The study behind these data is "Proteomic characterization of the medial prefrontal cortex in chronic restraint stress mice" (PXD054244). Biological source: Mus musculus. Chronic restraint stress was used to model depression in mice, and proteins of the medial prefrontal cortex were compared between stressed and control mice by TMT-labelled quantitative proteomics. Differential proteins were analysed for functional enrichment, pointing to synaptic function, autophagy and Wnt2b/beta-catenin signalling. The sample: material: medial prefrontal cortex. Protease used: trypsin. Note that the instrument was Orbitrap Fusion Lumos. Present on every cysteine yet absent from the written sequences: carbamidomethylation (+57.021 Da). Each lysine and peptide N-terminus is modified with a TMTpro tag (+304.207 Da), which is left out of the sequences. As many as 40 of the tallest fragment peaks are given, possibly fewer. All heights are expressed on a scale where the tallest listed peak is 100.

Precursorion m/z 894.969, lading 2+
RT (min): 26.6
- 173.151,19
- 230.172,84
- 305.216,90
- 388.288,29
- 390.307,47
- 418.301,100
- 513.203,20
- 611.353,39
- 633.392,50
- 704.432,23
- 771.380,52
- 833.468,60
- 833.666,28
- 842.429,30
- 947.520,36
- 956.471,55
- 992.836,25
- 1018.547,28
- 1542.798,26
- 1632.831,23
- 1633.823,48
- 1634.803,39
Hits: {"LTNAENACCK": 0.99}
Modified residues: only the fixed ones | Elemental formula: C61[13C]14H127N17[15N]4O24S2 | Monoisotopic mass: 1787.9155 Da | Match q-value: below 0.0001 | Source protein: Rap1 GTPase-activating protein 2 (Rap1gap2, Q5SVL6) | Protein positions: 417-426
Fragment matches: 611.353 -> y2, 771.380 -> y3, 842.429 -> y4, 956.471 -> y5, 418.301 -> b1, 633.392 -> b3, 704.432 -> b4, 833.468 -> b5, 947.520 -> b6, 1018.547 -> b7, 390.307 -> a1, 305.216 -> whole tag